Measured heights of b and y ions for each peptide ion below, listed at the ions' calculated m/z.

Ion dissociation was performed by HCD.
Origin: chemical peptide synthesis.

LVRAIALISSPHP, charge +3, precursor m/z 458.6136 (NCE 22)
116.071	2	y_1
213.160	1	b_2
219.111	1	y_4++
220.653	1	b_4++
253.130	7	y_2
262.627	4	y_5++
277.195	2	b_5++
312.713	9	b_6++
319.169	20	y_6++
350.182	14	y_3
369.255	21	b_7++
369.261	21	b_3
375.711	5	y_7++
411.229	1	y_8++
425.797	7	b_8++
437.214	12	y_4
440.298	2	b_4
469.313	4	b_9++
512.829	1	b_10++
524.246	100	y_5
553.382	7	b_5
581.341	2	y_11++
624.419	44	b_6
629.885	1	b_12++
630.875	1	y_12++
637.330	33	y_6
737.503	70	b_7
750.414	4	y_7
821.452	1	y_8
850.587	3	b_8
937.619	1	b_9

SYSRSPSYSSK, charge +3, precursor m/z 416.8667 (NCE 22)
147.113	1	y_1
234.145	1	y_2
242.624	1	y_4++
247.622	1	b_4++
251.103	7	b_2
291.138	1	b_5++
321.177	2	y_3
334.666	1	y_6++
338.135	1	b_3
339.664	1	b_6++
383.180	1	b_7++
456.233	2	y_8++
484.240	3	y_4
499.749	100	y_9++
571.272	2	y_5
581.268	13	b_5
581.280	13	y_10++
668.325	1	y_6
678.321	1	b_6
755.357	1	y_7
765.353	1	b_7

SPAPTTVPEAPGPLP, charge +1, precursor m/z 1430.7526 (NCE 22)
480.282	19	y_5
654.346	17	b_7
777.414	100	y_8
880.441	8	b_9
951.478	83	b_10
1048.531	9	b_11
1246.668	10	y_13
1315.689	17	b_14

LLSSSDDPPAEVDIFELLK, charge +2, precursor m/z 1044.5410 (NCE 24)
147.113	3	y_1
227.175	13	b_2
260.197	6	y_2
314.207	8	b_3
373.281	5	y_3
401.239	3	b_4
488.271	5	b_5
502.324	5	y_4
603.298	13	b_6
649.392	12	y_5
685.882	66	y_12++
718.325	69	b_7
743.395	2	y_13++
762.476	4	y_6
815.378	5	b_8
844.425	2	y_15++
877.503	11	y_7
887.941	4	y_16++
912.431	2	b_9
931.457	13	y_17++
976.571	11	y_8
983.468	4	b_10
987.999	3	y_18++
1105.614	9	y_9
1112.511	4	b_11
1176.651	4	y_10
1211.579	3	b_12
1273.704	23	y_11
1326.606	1	b_13
1370.757	100	y_12
1439.690	2	b_14
1485.784	13	y_13
1586.758	1	b_15
1600.810	7	y_14
1687.843	4	y_15
1774.875	2	y_16
1861.907	3	y_17

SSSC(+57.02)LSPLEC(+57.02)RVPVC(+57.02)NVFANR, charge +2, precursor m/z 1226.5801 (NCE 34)
175.071	4	b_2
175.119	43	y_1
289.162	6	y_2
360.199	12	y_3
422.134	12	b_4
507.267	14	y_4
535.218	8	b_5
606.336	7	y_5
622.250	7	b_6
639.284	10	b_11++
666.354	6	y_11++
720.379	9	y_6
746.369	100	y_12++
867.432	2	y_14++
880.409	12	y_7
915.959	24	y_15++
959.475	15	y_16++
961.430	3	b_9
973.450	4	b_17++
979.478	3	y_8
1016.017	8	y_17++
1076.531	83	y_9
1096.032	4	y_18++
1139.548	6	y_19++
1175.599	26	y_10
1183.064	3	y_20++
1277.561	18	b_11
1376.630	11	b_12
1572.751	4	b_14
1945.893	2	b_17

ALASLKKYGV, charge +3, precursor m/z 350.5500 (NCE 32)
118.086	16	y_1
175.108	22	y_2
185.128	40	b_2
297.684	5	y_5++
338.171	13	y_3
354.226	35	y_6++
397.742	70	y_7++
433.261	68	y_8++
466.266	74	y_4
489.803	6	y_9++
594.361	100	y_5
707.445	25	y_6
794.477	22	y_7
865.514	8	y_8